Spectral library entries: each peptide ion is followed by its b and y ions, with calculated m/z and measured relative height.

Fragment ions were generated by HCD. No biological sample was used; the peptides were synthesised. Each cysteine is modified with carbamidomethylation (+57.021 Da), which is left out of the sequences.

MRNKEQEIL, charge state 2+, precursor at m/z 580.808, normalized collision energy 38
m/z=132.102 | i=23 | assignment=y(1)
m/z=245.186 | i=17 | assignment=y(2)
m/z=288.149 | i=30 | assignment=b(2)
m/z=330.168 | i=23 | assignment=b(5)^2
m/z=394.198 | i=34 | assignment=b(6)^2
m/z=402.192 | i=30 | assignment=b(3)
m/z=458.719 | i=70 | assignment=b(7)^2
m/z=515.261 | i=23 | assignment=b(8)^2
m/z=530.287 | i=54 | assignment=b(4)
m/z=631.330 | i=31 | assignment=y(5)
m/z=659.329 | i=63 | assignment=b(5)
m/z=787.388 | i=46 | assignment=b(6)
m/z=916.431 | i=100 | assignment=b(7)

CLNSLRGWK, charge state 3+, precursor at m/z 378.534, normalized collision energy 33
m/z=147.113 | i=100 | assignment=y(1)
m/z=273.661 | i=8 | assignment=y(4)^2
m/z=274.122 | i=15 | assignment=b(2)
m/z=330.203 | i=18 | assignment=y(5)^2
m/z=333.192 | i=13 | assignment=y(2)
m/z=373.719 | i=87 | assignment=y(6)^2
m/z=388.165 | i=5 | assignment=b(3)
m/z=390.214 | i=21 | assignment=y(3)
m/z=430.741 | i=98 | assignment=y(7)^2
m/z=487.283 | i=28 | assignment=y(8)^2
m/z=494.245 | i=5 | assignment=b(8)^2
m/z=546.315 | i=31 | assignment=y(4)
m/z=659.399 | i=41 | assignment=y(5)
m/z=746.431 | i=85 | assignment=y(6)
m/z=801.404 | i=2 | assignment=b(7)
m/z=860.474 | i=44 | assignment=y(7)

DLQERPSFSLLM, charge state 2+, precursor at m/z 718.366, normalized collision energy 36
m/z=150.058 | i=52 | assignment=y(1)
m/z=229.118 | i=17 | assignment=b(2)
m/z=263.142 | i=81 | assignment=y(2)
m/z=357.177 | i=8 | assignment=b(3)
m/z=376.226 | i=1 | assignment=y(3)
m/z=486.219 | i=3 | assignment=b(4)
m/z=487.241 | i=9 | assignment=b(8)^2
m/z=530.757 | i=35 | assignment=b(9)^2
m/z=587.299 | i=12 | assignment=b(10)^2
m/z=642.321 | i=28 | assignment=b(5)
m/z=643.841 | i=3 | assignment=b(11)^2
m/z=794.412 | i=2 | assignment=y(7)
m/z=826.405 | i=6 | assignment=b(7)
m/z=950.513 | i=4 | assignment=y(8)
m/z=973.474 | i=14 | assignment=b(8)
m/z=1060.506 | i=67 | assignment=b(9)
m/z=1079.555 | i=6 | assignment=y(9)
m/z=1173.590 | i=100 | assignment=b(10)
m/z=1207.614 | i=4 | assignment=y(10)
m/z=1286.674 | i=11 | assignment=b(11)

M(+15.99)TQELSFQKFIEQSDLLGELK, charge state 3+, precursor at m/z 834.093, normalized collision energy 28
m/z=147.113 | i=19 | assignment=y(1)
m/z=249.090 | i=54 | assignment=b(2)
m/z=260.197 | i=33 | assignment=y(2)
m/z=377.149 | i=38 | assignment=b(3)
m/z=446.261 | i=48 | assignment=y(4)
m/z=501.777 | i=4 | assignment=y(9)^2
m/z=506.192 | i=40 | assignment=b(4)
m/z=555.268 | i=10 | assignment=b(9)^2
m/z=559.345 | i=26 | assignment=y(5)
m/z=566.298 | i=4 | assignment=y(10)^2
m/z=619.276 | i=14 | assignment=b(5)
m/z=628.803 | i=12 | assignment=b(10)^2
m/z=672.429 | i=30 | assignment=y(6)
m/z=706.308 | i=10 | assignment=b(6)
m/z=760.422 | i=22 | assignment=y(13)^2
m/z=787.456 | i=28 | assignment=y(7)
m/z=824.451 | i=11 | assignment=y(14)^2
m/z=853.376 | i=7 | assignment=b(7)
m/z=874.488 | i=58 | assignment=y(8)
m/z=897.985 | i=21 | assignment=y(15)^2
m/z=941.501 | i=64 | assignment=y(16)^2
m/z=998.044 | i=61 | assignment=y(17)^2
m/z=1002.547 | i=51 | assignment=y(9)
m/z=1062.565 | i=56 | assignment=y(18)^2
m/z=1126.594 | i=32 | assignment=y(19)^2
m/z=1131.589 | i=100 | assignment=y(10)
m/z=1177.118 | i=17 | assignment=y(20)^2
m/z=1244.673 | i=48 | assignment=y(11)
m/z=1256.598 | i=7 | assignment=b(10)
m/z=1369.682 | i=6 | assignment=b(11)
m/z=1391.742 | i=49 | assignment=y(12)
m/z=1519.837 | i=9 | assignment=y(13)

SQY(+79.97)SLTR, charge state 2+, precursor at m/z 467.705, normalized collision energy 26
m/z=175.119 | i=10 | assignment=y(1)
m/z=216.098 | i=32 | assignment=b(2)
m/z=276.167 | i=12 | assignment=y(2)
m/z=389.251 | i=6 | assignment=y(3)
m/z=424.189 | i=11 | assignment=y(6)^2
m/z=459.128 | i=7 | assignment=b(3)
m/z=476.283 | i=25 | assignment=y(4)
m/z=719.312 | i=100 | assignment=y(5)

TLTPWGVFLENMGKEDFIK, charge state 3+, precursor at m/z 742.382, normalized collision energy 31
m/z=147.113 | i=20 | assignment=y(1)
m/z=215.139 | i=100 | assignment=b(2)
m/z=260.197 | i=8 | assignment=y(2)
m/z=316.187 | i=30 | assignment=b(3)
m/z=407.265 | i=14 | assignment=y(3)
m/z=413.239 | i=4 | assignment=b(4)
m/z=418.729 | i=3 | assignment=y(7)^2
m/z=484.250 | i=3 | assignment=y(8)^2
m/z=522.292 | i=7 | assignment=y(4)
m/z=541.271 | i=12 | assignment=y(9)^2
m/z=605.792 | i=3 | assignment=y(10)^2
m/z=651.335 | i=9 | assignment=y(5)
m/z=662.334 | i=5 | assignment=y(11)^2
m/z=735.869 | i=16 | assignment=y(12)^2
m/z=779.430 | i=4 | assignment=y(6)
m/z=785.403 | i=6 | assignment=y(13)^2
m/z=813.913 | i=37 | assignment=y(14)^2
m/z=836.451 | i=17 | assignment=y(7)
m/z=906.953 | i=23 | assignment=y(15)^2
m/z=955.479 | i=47 | assignment=y(16)^2
m/z=967.492 | i=7 | assignment=y(8)
m/z=1006.003 | i=18 | assignment=y(17)^2
m/z=1081.535 | i=10 | assignment=y(9)
m/z=1210.577 | i=11 | assignment=y(10)
m/z=1323.661 | i=7 | assignment=y(11)
m/z=1470.730 | i=9 | assignment=y(12)
m/z=1626.820 | i=3 | assignment=y(14)

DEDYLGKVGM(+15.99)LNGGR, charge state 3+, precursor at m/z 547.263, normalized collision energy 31
m/z=175.119 | i=5 | assignment=y(1)
m/z=232.140 | i=1 | assignment=y(2)
m/z=245.077 | i=70 | assignment=b(2)
m/z=289.162 | i=13 | assignment=y(3)
m/z=360.104 | i=79 | assignment=b(3)
m/z=403.205 | i=18 | assignment=y(4)
m/z=474.258 | i=17 | assignment=y(9)^2
m/z=502.769 | i=100 | assignment=y(10)^2
m/z=516.289 | i=15 | assignment=y(5)
m/z=523.167 | i=8 | assignment=b(4)
m/z=559.311 | i=69 | assignment=y(11)^2
m/z=636.251 | i=2 | assignment=b(5)
m/z=640.843 | i=32 | assignment=y(12)^2
m/z=663.324 | i=6 | assignment=y(6)
m/z=698.356 | i=56 | assignment=y(13)^2
m/z=720.346 | i=54 | assignment=y(7)
m/z=819.414 | i=43 | assignment=y(8)
m/z=1004.531 | i=14 | assignment=y(10)
m/z=1117.615 | i=2 | assignment=y(11)

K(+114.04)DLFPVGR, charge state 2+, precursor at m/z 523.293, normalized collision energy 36
m/z=175.119 | i=8 | assignment=y(1)
m/z=214.634 | i=1 | assignment=y(4)^2
m/z=232.140 | i=10 | assignment=y(2)
m/z=331.209 | i=5 | assignment=y(3)
m/z=358.172 | i=9 | assignment=b(2)
m/z=428.262 | i=100 | assignment=y(4)
m/z=471.256 | i=10 | assignment=b(3)
m/z=575.330 | i=42 | assignment=y(5)
m/z=618.325 | i=5 | assignment=b(4)
m/z=688.414 | i=57 | assignment=y(6)
m/z=803.441 | i=47 | assignment=y(7)

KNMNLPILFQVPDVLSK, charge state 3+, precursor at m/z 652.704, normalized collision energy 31
m/z=147.113 | i=9 | assignment=y(1)
m/z=234.145 | i=8 | assignment=y(2)
m/z=301.160 | i=2 | assignment=b(5)^2
m/z=329.692 | i=15 | assignment=y(6)^2
m/z=347.229 | i=9 | assignment=y(3)
m/z=349.686 | i=10 | assignment=b(6)^2
m/z=379.226 | i=2 | assignment=y(7)^2
m/z=406.228 | i=3 | assignment=b(7)^2
m/z=446.297 | i=10 | assignment=y(4)
m/z=462.770 | i=4 | assignment=b(8)^2
m/z=488.229 | i=3 | assignment=b(4)
m/z=536.305 | i=3 | assignment=b(9)^2
m/z=561.324 | i=5 | assignment=y(5)
m/z=601.313 | i=36 | assignment=b(5)
m/z=658.377 | i=100 | assignment=y(6)
m/z=698.365 | i=3 | assignment=b(6)
m/z=757.445 | i=35 | assignment=y(7)
m/z=811.449 | i=49 | assignment=b(7)
m/z=885.504 | i=16 | assignment=y(8)
m/z=924.534 | i=37 | assignment=b(8)
m/z=1032.572 | i=16 | assignment=y(9)
m/z=1071.602 | i=8 | assignment=b(9)
m/z=1145.656 | i=4 | assignment=y(10)
m/z=1199.661 | i=6 | assignment=b(10)
m/z=1298.729 | i=1 | assignment=b(11)

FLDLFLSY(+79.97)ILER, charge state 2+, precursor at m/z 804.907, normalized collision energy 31
m/z=175.119 | i=16 | assignment=y(1)
m/z=261.160 | i=31 | assignment=b(2)
m/z=304.162 | i=11 | assignment=y(2)
m/z=376.187 | i=100 | assignment=b(3)
m/z=417.246 | i=7 | assignment=y(3)
m/z=487.241 | i=2 | assignment=y(7)^2
m/z=489.271 | i=18 | assignment=b(4)
m/z=530.330 | i=7 | assignment=y(4)
m/z=636.339 | i=8 | assignment=b(5)
m/z=749.423 | i=1 | assignment=b(6)
m/z=773.359 | i=18 | assignment=y(5)
m/z=860.391 | i=79 | assignment=y(6)
m/z=973.475 | i=98 | assignment=y(7)
m/z=1120.544 | i=84 | assignment=y(8)
m/z=1233.628 | i=18 | assignment=y(9)
m/z=1348.655 | i=38 | assignment=y(10)

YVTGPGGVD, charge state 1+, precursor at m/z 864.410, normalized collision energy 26
m/z=263.139 | i=4 | assignment=b(2)
m/z=364.187 | i=2 | assignment=b(3)
m/z=421.208 | i=2 | assignment=b(4)
m/z=444.209 | i=100 | assignment=y(5)
m/z=501.230 | i=80 | assignment=y(6)
m/z=518.261 | i=2 | assignment=b(5)
m/z=575.282 | i=7 | assignment=b(6)
m/z=602.278 | i=93 | assignment=y(7)
m/z=632.304 | i=21 | assignment=b(7)
m/z=701.346 | i=4 | assignment=y(8)
m/z=731.372 | i=30 | assignment=b(8)